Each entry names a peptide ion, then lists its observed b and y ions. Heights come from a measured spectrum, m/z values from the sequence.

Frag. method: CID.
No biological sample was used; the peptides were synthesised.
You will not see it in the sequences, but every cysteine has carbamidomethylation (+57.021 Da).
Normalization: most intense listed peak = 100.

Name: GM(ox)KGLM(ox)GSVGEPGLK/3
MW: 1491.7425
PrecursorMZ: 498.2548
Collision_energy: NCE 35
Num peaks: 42
147.113 1 y1
159.113 1 y3²⁺
167.083 1 b3²⁺
195.594 1 b4²⁺
205.064 2 b2
207.639 1 y4²⁺
252.136 1 b5²⁺
260.197 1 y2
272.160 1 y5²⁺
300.671 1 y6²⁺
317.218 1 y3
325.654 7 b6²⁺
333.159 2 b3
350.205 7 y7²⁺
354.164 3 b7²⁺
390.181 2 b4
393.721 2 y8²⁺
397.680 16 b8²⁺
414.271 14 y4
422.232 3 y9²⁺
447.215 46 b9²⁺
475.725 8 b10²⁺
495.750 1 y10²⁺
503.265 2 b5
540.247 7 b11²⁺
543.314 7 y5
580.803 3 y12²⁺
588.773 1 b12²⁺
600.335 100 y6
644.850 12 y13²⁺
650.300 7 b6
673.826 1 b14²⁺
699.404 26 y7
707.321 3 b7
718.368 1 y14²⁺
786.436 2 y8
794.354 5 b8
843.457 9 y9
893.422 1 b9
950.443 1 b10
1079.486 1 b11
1176.539 1 b12

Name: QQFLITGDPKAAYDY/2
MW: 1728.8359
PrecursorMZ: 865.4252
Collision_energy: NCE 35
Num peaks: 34
257.124 1 b2
297.108 3 y2
404.193 2 b3
414.200 1 y7²⁺
460.171 3 y3
500.225 27 y9²⁺
517.277 6 b4
531.209 5 y4
600.325 1 b11²⁺
602.246 3 y5
607.290 1 y11²⁺
630.361 10 b5
635.843 2 b12²⁺
663.832 1 y12²⁺
717.375 6 b13²⁺
730.341 1 y6
731.409 6 b6
737.367 3 y13²⁺
774.888 23 b14²⁺
788.430 7 b7
801.396 2 y14²⁺
827.393 100 y7
903.457 27 b8
942.420 6 y8
999.442 28 y9
1000.510 8 b9
1100.490 62 y10
1128.605 3 b10
1199.642 2 b11
1213.573 25 y11
1270.679 6 b12
1326.658 6 y12
1433.742 2 b13
1473.726 8 y13

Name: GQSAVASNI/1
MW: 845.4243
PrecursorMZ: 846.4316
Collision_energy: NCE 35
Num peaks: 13
246.145 2 y2
273.119 2 b3
333.177 3 y3
344.156 8 b4
404.214 18 y4
443.225 75 b5
503.282 42 y5
514.262 74 b6
574.320 16 y6
601.294 81 b7
661.352 45 y7
715.337 100 b8
789.410 1 y8

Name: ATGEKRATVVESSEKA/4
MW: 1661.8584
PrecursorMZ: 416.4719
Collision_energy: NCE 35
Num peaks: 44
173.092 3 b2
174.100 1 y3²⁺
215.122 1 b6³⁺
217.616 7 y4²⁺
218.150 3 y2
230.114 1 b3
238.801 1 b7³⁺
244.129 1 b5²⁺
261.132 18 y5²⁺
322.180 1 b6²⁺
325.653 6 y6²⁺
338.529 19 b10³⁺
347.193 7 y3
357.698 3 b7²⁺
359.156 5 b4
381.544 79 b11³⁺
410.554 27 b12³⁺
424.722 5 y8²⁺
434.225 16 y4
435.577 4 y12³⁺
439.565 3 b13³⁺
457.756 66 b9²⁺
475.245 1 y9²⁺
478.591 2 y13³⁺
482.579 2 b14³⁺
487.251 1 b5
497.598 2 y14³⁺
507.291 83 b10²⁺
510.764 2 y10²⁺
521.257 28 y5
525.278 19 b15³⁺
531.281 9 y15³⁺
571.812 100 b11²⁺
615.328 6 b12²⁺
643.352 1 b6
650.299 5 y6
658.844 1 b13²⁺
714.389 3 b7
717.383 1 y13²⁺
723.365 1 b14²⁺
787.413 1 b15²⁺
815.437 1 b8
848.436 1 y8
914.505 1 b9

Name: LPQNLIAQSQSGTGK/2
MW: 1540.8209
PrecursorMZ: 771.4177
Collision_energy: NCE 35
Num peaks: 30
305.182 2 y3
339.203 4 b3
362.203 4 y4
432.215 1 y9²⁺
449.235 10 y5
453.246 14 b4
488.757 1 y10²⁺
545.299 1 y11²⁺
566.330 27 b5
577.294 7 y6
602.320 1 y12²⁺
664.326 36 y7
666.349 7 y13²⁺
679.414 24 b6
714.876 57 y14²⁺
750.451 9 b7
792.385 23 y8
863.422 100 y9
878.509 11 b8
965.541 2 b9
976.506 70 y10
1089.590 15 y11
1093.600 4 b10
1180.632 3 b11
1203.633 17 y12
1237.654 2 b12
1331.691 11 y13
1338.701 3 b13
1395.723 1 b14
1428.744 1 y14

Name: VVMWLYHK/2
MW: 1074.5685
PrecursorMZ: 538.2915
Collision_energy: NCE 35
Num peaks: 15
199.144 19 b2
284.172 4 y2
330.185 4 b3
373.703 1 y5²⁺
439.223 79 y6²⁺
447.235 13 y3
488.757 15 y7²⁺
516.264 7 b4
560.319 14 y4
629.348 6 b5
746.398 40 y5
792.411 4 b6
877.439 100 y6
929.470 12 b7
976.507 4 y7

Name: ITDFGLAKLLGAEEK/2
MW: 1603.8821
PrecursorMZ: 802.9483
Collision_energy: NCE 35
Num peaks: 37
276.155 8 y2
330.166 7 b3
380.216 1 y7²⁺
405.198 7 y3
444.263 1 y8²⁺
476.235 7 y4
477.234 3 b4
480.282 2 b9²⁺
533.257 37 y5
534.256 16 b5
536.324 2 y10²⁺
536.824 2 b10²⁺
564.835 8 y11²⁺
565.334 3 b11²⁺
638.369 100 y12²⁺
646.341 32 y6
647.340 16 b6
665.374 3 b13²⁺
695.882 49 y13²⁺
718.377 28 b7
729.896 5 b14²⁺
746.406 44 y14²⁺
759.425 50 y7
846.472 7 b8
887.520 45 y8
958.557 50 y9
959.556 46 b9
1071.641 16 y10
1072.640 42 b10
1128.662 38 y11
1129.662 18 b11
1200.699 8 b12
1275.731 10 y12
1329.741 21 b13
1390.758 10 y13
1458.784 13 b14
1491.805 1 y14

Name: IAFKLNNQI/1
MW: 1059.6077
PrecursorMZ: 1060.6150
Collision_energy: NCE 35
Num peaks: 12
332.197 3 b3
374.203 2 y3
460.292 25 b4
488.246 3 y4
573.376 56 b5
601.330 15 y5
687.419 47 b6
729.425 51 y6
801.462 53 b7
876.494 81 y7
929.520 100 b8
947.531 24 y8

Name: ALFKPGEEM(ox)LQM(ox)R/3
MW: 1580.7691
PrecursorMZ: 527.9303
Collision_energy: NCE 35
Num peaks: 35
175.119 1 y1
185.128 5 b2
225.610 1 y3²⁺
230.650 1 b4²⁺
279.176 1 b5²⁺
282.152 1 y4²⁺
322.154 1 y2
332.197 1 b3
355.670 2 y5²⁺
372.208 1 b7²⁺
420.191 1 y6²⁺
436.729 1 b8²⁺
450.213 4 y3
460.292 1 b4
510.247 7 b9²⁺
513.223 1 y8²⁺
557.345 1 b5
561.750 7 y9²⁺
563.297 3 y4
566.789 2 b10²⁺
614.366 1 b6
625.797 7 y10²⁺
630.818 2 b11²⁺
699.331 100 y11²⁺
704.336 1 b12²⁺
710.332 1 y5
743.409 1 b7
755.873 1 y12²⁺
839.375 1 y6
872.451 1 b8
968.418 1 y7
1019.487 1 b9
1025.439 1 y8
1122.492 1 y9
1132.571 1 b10

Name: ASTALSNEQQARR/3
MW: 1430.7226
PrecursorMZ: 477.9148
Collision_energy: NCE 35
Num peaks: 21
159.076 5 b2
175.119 1 y1
260.124 1 b3
265.662 1 y4²⁺
331.161 5 b4
331.220 5 y2
394.212 1 y6²⁺
402.257 1 y3
444.245 8 b5
451.234 11 y7²⁺
494.750 42 y8²⁺
530.316 1 y4
531.277 1 b6
551.292 37 y9²⁺
586.810 37 y10²⁺
629.313 1 b12²⁺
637.334 100 y11²⁺
645.320 1 b7
680.850 7 y12²⁺
787.417 1 y6
902.421 1 b9

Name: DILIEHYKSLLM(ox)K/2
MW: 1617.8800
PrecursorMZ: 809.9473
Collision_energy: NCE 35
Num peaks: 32
229.118 5 b2
294.148 23 y2
342.202 53 b3
361.198 1 b6²⁺
368.225 7 y6²⁺
407.232 20 y3
442.729 4 b7²⁺
455.286 17 b4
518.286 15 y8²⁺
520.316 14 y4
550.293 14 b9²⁺
582.808 17 y9²⁺
584.329 15 b5
607.348 70 y5
639.350 44 y10²⁺
663.377 43 b11²⁺
695.892 83 y11²⁺
721.388 53 b6
735.443 50 y6
736.895 35 b12²⁺
752.434 100 y12²⁺
884.451 60 b7
898.507 50 y7
1012.546 36 b8
1035.566 72 y8
1099.578 7 b9
1164.608 67 y9
1212.662 25 b10
1277.692 20 y10
1325.746 46 b11
1390.776 5 y11
1472.782 9 b12